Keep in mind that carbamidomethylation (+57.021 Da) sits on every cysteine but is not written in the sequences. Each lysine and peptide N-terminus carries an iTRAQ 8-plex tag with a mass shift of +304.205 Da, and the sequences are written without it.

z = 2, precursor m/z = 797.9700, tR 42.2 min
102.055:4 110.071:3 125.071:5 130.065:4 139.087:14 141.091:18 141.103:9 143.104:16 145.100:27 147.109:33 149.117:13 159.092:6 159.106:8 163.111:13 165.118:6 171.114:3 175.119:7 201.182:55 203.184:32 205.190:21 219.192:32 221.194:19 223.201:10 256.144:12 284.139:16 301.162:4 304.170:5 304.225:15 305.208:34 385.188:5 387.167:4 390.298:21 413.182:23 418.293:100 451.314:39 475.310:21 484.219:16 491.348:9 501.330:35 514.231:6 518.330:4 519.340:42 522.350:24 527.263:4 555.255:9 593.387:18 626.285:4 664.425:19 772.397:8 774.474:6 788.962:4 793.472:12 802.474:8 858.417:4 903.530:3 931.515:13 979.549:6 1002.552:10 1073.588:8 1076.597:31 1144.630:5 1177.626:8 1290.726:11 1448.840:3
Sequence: LTPWEAAAK
Chance of being right: 0.99
Also possible: nothing close
Modifications: only the fixed ones
Precursor mass error: -5.4 ppm
Matched intensity: 52%
Cleavages seen: 8 of 8
Protein's organism: Capra hircus
Measured neutral mass: 1593.925 Da
Order taken from the database: none
Peak annotations:
418.293 → b1
519.340 → b2
451.314 → y1
501.330 → b2-H2O
1076.597 → y7
522.350 → y2
413.182 → internal PWE
390.298 → a1
664.425 → y4
593.387 → y3
284.139 → internal PW
484.219 → internal PWEA
931.515 → b5
256.144 → internal PW-CO
793.472 → y5
1002.552 → b6
555.255 → internal PWEAA
491.348 → a2
1177.626 → y8
1073.588 → b7
802.474 → b4
979.549 → y6
774.474 → a4
159.092 → imm W
1144.630 → b8
626.285 → internal PWEAAA
387.167 → internal WEA
102.055 → imm E
788.962 → precursor-H2O++

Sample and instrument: The sample was sourced from Capra hircus. Recorded for this sample: strain: Anhui white goat; material: ovary; itraq mix: prepubertal and pubertal ovaries. The enzyme used for digestion was trypsin. For these measurements the instrument was Q Exactive HF.